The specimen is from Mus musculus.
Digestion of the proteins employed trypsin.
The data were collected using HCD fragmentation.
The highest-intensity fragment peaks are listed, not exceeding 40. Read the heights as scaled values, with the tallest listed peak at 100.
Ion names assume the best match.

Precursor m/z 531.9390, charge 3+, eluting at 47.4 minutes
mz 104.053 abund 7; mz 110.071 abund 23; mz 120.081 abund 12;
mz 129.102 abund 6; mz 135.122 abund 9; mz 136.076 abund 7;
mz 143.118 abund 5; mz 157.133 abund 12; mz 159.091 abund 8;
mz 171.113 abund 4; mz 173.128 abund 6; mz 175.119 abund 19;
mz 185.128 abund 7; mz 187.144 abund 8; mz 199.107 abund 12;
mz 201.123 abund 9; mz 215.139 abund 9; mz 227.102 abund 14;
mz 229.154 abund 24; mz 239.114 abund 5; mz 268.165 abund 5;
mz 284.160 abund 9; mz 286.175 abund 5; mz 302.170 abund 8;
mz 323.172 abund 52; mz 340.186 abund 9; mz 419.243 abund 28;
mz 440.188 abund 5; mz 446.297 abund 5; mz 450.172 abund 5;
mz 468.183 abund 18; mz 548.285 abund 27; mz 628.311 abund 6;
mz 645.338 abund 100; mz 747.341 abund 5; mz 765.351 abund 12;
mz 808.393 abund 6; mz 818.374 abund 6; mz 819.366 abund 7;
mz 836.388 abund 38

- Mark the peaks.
  y1 (175.119), y3 (419.243), y4 (548.285), y5 (645.338), y5 2+ (323.172), b4 (468.183), b7 (765.351), b8 (836.388), y5-NH3 (628.311), b4-H2O (450.172), b7-H2O (747.341), b8-H2O (818.374), b8-NH3 (819.366), a4 (440.188), a8 (808.393), internal-LA-CO (157.133), internal-SL-CO (173.128), internal-LA (185.128), internal-PE-CO (199.107), internal-SL (201.123), internal-PE (227.102), internal-TH (239.114), internal-IPE (340.186), imm(M) (104.053), imm(H) (110.071)

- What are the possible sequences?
  NDTHPSLAIPELMR (confidence 99%)